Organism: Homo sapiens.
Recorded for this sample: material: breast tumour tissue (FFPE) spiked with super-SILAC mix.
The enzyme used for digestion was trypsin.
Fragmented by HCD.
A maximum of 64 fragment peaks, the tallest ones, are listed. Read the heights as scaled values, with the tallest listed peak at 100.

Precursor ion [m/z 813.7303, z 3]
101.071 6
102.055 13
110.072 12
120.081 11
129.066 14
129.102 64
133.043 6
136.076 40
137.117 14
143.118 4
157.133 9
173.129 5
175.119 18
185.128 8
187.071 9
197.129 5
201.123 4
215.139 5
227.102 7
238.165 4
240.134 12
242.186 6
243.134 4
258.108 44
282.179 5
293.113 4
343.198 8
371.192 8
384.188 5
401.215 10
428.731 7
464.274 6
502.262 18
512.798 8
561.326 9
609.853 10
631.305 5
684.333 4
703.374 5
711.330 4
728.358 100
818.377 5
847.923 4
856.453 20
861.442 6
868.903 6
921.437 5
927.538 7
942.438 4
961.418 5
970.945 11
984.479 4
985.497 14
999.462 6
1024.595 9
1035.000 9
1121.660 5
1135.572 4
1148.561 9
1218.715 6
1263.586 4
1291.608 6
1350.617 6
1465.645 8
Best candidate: AGEIKGFTGIDSDYEKPETPER (firm, 99%)
Order not fixed by the main ion series: A1-G2, P20-E21
Ions assigned:
101.071 6 a2
102.055 13 imm E
110.072 12 ?
120.081 11 imm F
129.066 14 b2
129.102 64 ?
133.043 6 ?
136.076 40 imm Y
137.117 14 ?
143.118 4 ?
157.133 9 ?
173.129 5 ?
175.119 18 y1
185.128 8 ?
187.071 9 int(GE)
197.129 5 ?
201.123 4 ?
215.139 5 int(EI-28)
227.102 7 int(PE)
238.165 4 ?
240.134 12 ?
242.186 6 int(IK)
243.134 4 int(EI)
258.108 44 b3
282.179 5 ?
293.113 4 int(YE)
343.198 8 a4
371.192 8 b4
384.188 5 y3-17
401.215 10 y3
428.731 7 y7^2
464.274 6 ?
502.262 18 y4
512.798 8 ?
561.326 9 ?
609.853 10 ?
631.305 5 y5
684.333 4 ?
703.374 5 b7
711.330 4 y6-17
728.358 100 y6
818.377 5 y14^2
847.923 4 ?
856.453 20 y7
861.442 6 b9
868.903 6 y15^2
921.437 5 ?
927.538 7 ?
942.438 4 y16^2
961.418 5 ?
970.945 11 y17^2
984.479 4 ?
985.497 14 y8
999.462 6 ?
1024.595 9 ?
1035.000 9 y18^2
1121.660 5 ?
1135.572 4 ?
1148.561 9 y9
1218.715 6 ?
1263.586 4 y10
1291.608 6 b13
1350.617 6 y11
1465.645 8 y12